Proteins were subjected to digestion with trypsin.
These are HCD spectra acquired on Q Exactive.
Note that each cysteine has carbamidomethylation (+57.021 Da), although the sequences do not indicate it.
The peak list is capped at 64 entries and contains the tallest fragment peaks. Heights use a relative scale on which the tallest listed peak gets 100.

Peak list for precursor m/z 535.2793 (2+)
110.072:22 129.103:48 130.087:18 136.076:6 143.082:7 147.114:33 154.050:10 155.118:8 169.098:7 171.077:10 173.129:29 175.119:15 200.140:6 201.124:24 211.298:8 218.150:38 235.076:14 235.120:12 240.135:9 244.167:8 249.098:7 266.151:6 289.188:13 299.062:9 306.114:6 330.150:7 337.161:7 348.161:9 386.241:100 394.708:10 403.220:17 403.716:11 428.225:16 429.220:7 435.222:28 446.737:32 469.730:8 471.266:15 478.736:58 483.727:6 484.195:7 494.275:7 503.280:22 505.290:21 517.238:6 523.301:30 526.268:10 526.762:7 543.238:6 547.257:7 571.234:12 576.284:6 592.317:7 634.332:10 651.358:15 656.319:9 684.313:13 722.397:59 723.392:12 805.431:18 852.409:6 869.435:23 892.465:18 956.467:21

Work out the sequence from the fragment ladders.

The precursor is at m/z 535.2793, its charge is 2+, and its neutral mass is 1068.544 Da.

y ladder from the C-terminus, baseline water + proton = 19.018:
y1 147.114: +128.096 = K
y2 218.150: +71.036 = A
y3 289.188: +71.038 = A
y4 386.241: +97.053 = P
y5 523.301: +137.060 = H
y6 651.358: +128.057 = Q
y7 722.397: +71.039 = A
y8 869.435: +147.038 = M(+15.99)
y9 956.467: +87.032 = S
Subtract the last y ion from the whole peptide (MH+): 113.08 = L/I

Reading the b ions from the N-terminus, with a proton (1.007) as the start:
b2 201.124: +200.117 = possibly L/I + S, or T + V (order not shown)
b3 348.161: +147.037 = M(+15.99)
b5 547.257: +199.096 = possibly A + Q (order not shown)
b6 684.313: +137.056 = H
b8 852.409: +168.096 = possibly A + P (order not shown)
MH+ - H2O - last b ion: 199.13 = possibly A + K (order not shown)

Assigned peptide LSM[Oxidation]AQHPAAK, theoretical mass 1068.539 Da. Caveat: nothing in these steps tells L from I.

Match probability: 0.99
Peaks accounted for: y4 = 386.241, y7 = 722.397, y9++ = 478.736, y1-H2O = 129.103, y2 = 218.150, y1 = 147.114, y9-CH4SO++ = 446.737, y5 = 523.301, a2 = 173.129, y8++ = 435.222, b2 = 201.124, y8 = 869.435, imm. H = 110.072, prec-CH4SO++ = 503.280, y9 = 956.467, y9-CH4SO = 892.465, y8-CH4SO = 805.431, y1-NH3 = 130.087, y8-CH4SO++ = 403.220, y6 = 651.358, int. SM[Oxidation] = 235.076, b6 = 684.313, y3 = 289.188, int. HP = 235.120, prec-H2O++ = 526.268, y6-NH3 = 634.332, int. PAA = 240.135, a6 = 656.319, b3 = 348.161, y9-H2O++ = 469.730, b3-H2O = 330.150, int. PA = 169.098, int. AQH = 337.161, int. AA = 143.082, b5 = 547.257, prec-NH3++ = 526.762, int. SM[Oxidation]A = 306.114, b8 = 852.409, y2-H2O = 200.140